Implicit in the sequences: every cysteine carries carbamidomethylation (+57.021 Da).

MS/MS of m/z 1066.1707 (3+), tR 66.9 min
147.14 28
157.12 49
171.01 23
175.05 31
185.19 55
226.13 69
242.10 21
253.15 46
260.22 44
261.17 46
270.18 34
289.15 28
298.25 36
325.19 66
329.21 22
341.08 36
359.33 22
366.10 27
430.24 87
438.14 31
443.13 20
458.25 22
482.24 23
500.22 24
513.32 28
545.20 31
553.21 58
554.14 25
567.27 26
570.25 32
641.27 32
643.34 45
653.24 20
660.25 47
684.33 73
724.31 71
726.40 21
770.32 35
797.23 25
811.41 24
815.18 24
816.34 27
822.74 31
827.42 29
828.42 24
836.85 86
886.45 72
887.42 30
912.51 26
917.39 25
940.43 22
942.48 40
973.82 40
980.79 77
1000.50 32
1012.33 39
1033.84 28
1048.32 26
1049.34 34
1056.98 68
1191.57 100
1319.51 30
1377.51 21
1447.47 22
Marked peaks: 175.05 -> y1 | 329.21 -> y3 | 443.13 -> y4 | 643.34 -> y6 | 827.42 -> y8 | 942.48 -> y9 | 567.27 -> b4 | 815.18 -> b14++ | 1377.51 -> b25++ | 157.12 -> y1-H2O | 226.13 -> b2-H2O
Candidate peptides:
  RSHWSEQQQSSDN[Deamidated]GSPTLEVDALSLNPGR, probability 45%
  RSHWSEQ[Deamidated]QQSSDNGSPTLEVDALSLNPGR, probability 15%
  something unlisted, probability 40%
The peaks do not settle the modification site.

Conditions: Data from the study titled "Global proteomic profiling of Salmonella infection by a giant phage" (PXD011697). Sampled organism(s): Salmonella phage SPN3US. Conditions of this sample: material: cells; medium: M9CA medium with glucose. Proteolysis: trypsin. The instrument was Orbitrap Fusion Lumos. The fragment scans are low resolution (about ±0.5 m/z).